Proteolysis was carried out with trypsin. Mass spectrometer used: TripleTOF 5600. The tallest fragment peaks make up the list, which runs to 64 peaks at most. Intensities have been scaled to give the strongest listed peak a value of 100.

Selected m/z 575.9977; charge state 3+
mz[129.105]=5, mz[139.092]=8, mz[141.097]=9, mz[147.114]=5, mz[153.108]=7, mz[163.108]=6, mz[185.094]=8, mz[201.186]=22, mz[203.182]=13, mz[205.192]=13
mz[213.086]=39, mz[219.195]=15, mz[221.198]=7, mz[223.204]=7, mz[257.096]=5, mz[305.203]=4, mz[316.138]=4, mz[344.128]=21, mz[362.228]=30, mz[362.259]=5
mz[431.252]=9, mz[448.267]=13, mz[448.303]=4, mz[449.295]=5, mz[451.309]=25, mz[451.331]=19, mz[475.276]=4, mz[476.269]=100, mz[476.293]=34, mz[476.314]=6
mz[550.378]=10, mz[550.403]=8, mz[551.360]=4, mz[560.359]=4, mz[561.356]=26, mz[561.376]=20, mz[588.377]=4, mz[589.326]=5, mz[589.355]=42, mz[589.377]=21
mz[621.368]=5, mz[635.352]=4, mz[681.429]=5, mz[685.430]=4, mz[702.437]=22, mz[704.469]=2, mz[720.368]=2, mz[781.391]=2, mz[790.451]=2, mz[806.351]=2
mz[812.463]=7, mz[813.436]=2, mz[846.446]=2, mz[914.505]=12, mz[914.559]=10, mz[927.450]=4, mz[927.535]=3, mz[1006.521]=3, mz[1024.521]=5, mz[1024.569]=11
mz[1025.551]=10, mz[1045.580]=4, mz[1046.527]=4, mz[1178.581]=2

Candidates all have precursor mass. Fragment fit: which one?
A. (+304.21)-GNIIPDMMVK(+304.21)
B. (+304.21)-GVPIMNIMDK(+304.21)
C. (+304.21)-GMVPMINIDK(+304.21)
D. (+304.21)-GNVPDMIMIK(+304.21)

A, sequence (+304.21)-GNIIPDMMVK(+304.21). Per candidate, the matched b and y ions number 11 for A, 2 for B, 2 for C and 3 for D.

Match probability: 99%
Peaks accounted for: 213.086 -> int(PD), 344.128 -> int(PDM), 362.228 -> b1, 448.267 -> a2, 451.309 -> y1, 476.269 -> b2, 550.378 -> y2, 561.376 -> a3, 589.355 -> b3, 681.429 -> y3, 685.430 -> b4-NH3, 702.437 -> b4, 812.463 -> y4, 914.505 -> b6, 927.450 -> y5, 1006.521 -> y6-H2O, 1024.569 -> y6, 1045.580 -> b7